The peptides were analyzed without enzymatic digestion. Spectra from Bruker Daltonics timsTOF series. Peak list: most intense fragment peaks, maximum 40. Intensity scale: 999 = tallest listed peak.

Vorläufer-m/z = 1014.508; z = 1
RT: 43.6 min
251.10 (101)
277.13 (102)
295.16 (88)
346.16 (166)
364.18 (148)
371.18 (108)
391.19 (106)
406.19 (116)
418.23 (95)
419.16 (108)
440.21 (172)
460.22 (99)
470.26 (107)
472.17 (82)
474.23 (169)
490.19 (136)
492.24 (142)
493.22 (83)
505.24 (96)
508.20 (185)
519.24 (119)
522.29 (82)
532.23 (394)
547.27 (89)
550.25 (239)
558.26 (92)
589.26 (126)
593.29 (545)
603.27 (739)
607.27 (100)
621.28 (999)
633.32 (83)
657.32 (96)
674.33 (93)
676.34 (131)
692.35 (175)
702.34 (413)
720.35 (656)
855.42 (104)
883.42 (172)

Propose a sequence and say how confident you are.
SYLEGAVYI
Confidence: 0.99
Lower-ranked matches: nothing close

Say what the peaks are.
295.16 -> y2 | 522.29 -> y5 | 251.10 -> b2 | 364.18 -> b3 | 493.22 -> b4 | 550.25 -> b5 | 621.28 -> b6 | 720.35 -> b7 | 883.42 -> b8 | 633.32 -> y6-H2O | 532.23 -> b5-H2O | 603.27 -> b6-H2O | 702.34 -> b7-H2O | 593.29 -> a6 | 692.35 -> a7 | 855.42 -> a8 | 371.18 -> int. LEGA | 391.19 -> int. GAVY | 406.19 -> int. YLE

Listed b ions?
b2, b3, b4, b5, b6, b7 and b8.